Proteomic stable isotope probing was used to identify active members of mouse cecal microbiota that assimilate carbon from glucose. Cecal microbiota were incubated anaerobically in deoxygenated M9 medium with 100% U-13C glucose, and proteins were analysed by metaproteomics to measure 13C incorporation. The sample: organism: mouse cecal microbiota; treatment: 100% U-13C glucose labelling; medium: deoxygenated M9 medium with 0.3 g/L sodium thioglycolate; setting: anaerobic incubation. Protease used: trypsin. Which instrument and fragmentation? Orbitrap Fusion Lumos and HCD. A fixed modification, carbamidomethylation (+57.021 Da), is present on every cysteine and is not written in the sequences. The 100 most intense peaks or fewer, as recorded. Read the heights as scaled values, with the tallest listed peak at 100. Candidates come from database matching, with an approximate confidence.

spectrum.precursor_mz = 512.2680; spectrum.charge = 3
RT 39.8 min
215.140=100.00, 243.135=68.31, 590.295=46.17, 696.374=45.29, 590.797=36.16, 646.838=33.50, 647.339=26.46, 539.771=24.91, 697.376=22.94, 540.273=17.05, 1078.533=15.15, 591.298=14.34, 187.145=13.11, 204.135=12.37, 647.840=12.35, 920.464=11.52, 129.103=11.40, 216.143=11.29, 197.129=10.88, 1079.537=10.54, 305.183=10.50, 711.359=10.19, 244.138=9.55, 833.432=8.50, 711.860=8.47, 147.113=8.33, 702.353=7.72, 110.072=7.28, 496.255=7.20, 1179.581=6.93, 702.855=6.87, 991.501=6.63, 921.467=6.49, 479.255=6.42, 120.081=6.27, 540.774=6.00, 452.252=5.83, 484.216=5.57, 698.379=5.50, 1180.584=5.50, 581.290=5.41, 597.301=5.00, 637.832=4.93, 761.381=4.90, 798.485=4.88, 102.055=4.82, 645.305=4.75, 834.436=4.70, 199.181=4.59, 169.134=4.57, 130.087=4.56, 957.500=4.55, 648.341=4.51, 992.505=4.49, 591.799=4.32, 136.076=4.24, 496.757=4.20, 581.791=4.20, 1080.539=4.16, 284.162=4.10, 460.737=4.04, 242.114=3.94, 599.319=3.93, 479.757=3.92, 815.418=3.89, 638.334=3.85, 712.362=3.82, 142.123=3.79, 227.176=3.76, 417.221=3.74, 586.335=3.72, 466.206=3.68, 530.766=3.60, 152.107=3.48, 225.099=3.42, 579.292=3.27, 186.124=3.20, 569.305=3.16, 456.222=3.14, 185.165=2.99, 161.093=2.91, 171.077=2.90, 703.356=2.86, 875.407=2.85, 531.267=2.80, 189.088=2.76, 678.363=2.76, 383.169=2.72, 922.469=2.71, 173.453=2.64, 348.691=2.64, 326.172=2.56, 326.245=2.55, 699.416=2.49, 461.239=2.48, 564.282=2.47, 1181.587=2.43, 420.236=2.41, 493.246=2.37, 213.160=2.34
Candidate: LEITSASHPFFTGK
P(correct): 99%
PTMs: none
Matched intensity: 85%
Observed mass: 1533.782 Da
Residues whose order the peaks leave open: none
Peak annotations: 147.113 y1; 204.135 y2; 305.183 y3; 452.252 y4; 599.319 y5; 696.374 y6; 348.691 y6²⁺; 833.432 y7; 417.221 y7²⁺; 920.464 y8; 460.737 y8²⁺; 991.501 y9; 496.255 y9²⁺; 1078.533 y10; 539.771 y10²⁺; 1179.581 y11; 590.295 y11²⁺; 646.838 y12²⁺; 711.359 y13²⁺; 243.135 b2; 129.103 y1-H2O; 130.087 y1-NH3; 186.124 y2-H2O; 678.363 y6-H2O; 815.418 y7-H2O; 530.766 y10-H2O²⁺; 581.290 y11-H2O²⁺; 637.832 y12-H2O²⁺; 702.353 y13-H2O²⁺; 215.140 a2; 161.093 TS-CO internal; 171.077 TS-H2O internal; 189.088 TS internal; 225.099 SH internal; 383.169 SASH internal; 493.246 PFFT internal; 102.055 E immonium; 110.072 H immonium; 120.081 F immonium; 216.143 a2 iso1; 244.138 b2 iso1; 461.239 y8²⁺ iso1; 496.757 y9²⁺ iso1; 531.267 y10-H2O²⁺ iso1; 540.273 y10²⁺ iso1; 540.774 y10²⁺ iso2; 581.791 y11-H2O²⁺ iso1; 590.797 y11²⁺ iso1; 591.298 y11²⁺ iso2; 591.799 y11²⁺ iso3; 638.334 y12-H2O²⁺ iso1; 647.339 y12²⁺ iso1; 647.840 y12²⁺ iso2; 648.341 y12²⁺ iso3; 697.376 y6 iso1; 698.379 y6 iso2; 702.855 y13-H2O²⁺ iso1; 703.356 y13-H2O²⁺ iso2; 711.860 y13²⁺ iso1; 712.362 y13²⁺ iso2; 834.436 y7 iso1; 921.467 y8 iso1; 922.469 y8 iso2; 992.505 y9 iso1; 1079.537 y10 iso1; 1080.539 y10 iso2; 1180.584 y11 iso1; 1181.587 y11 iso2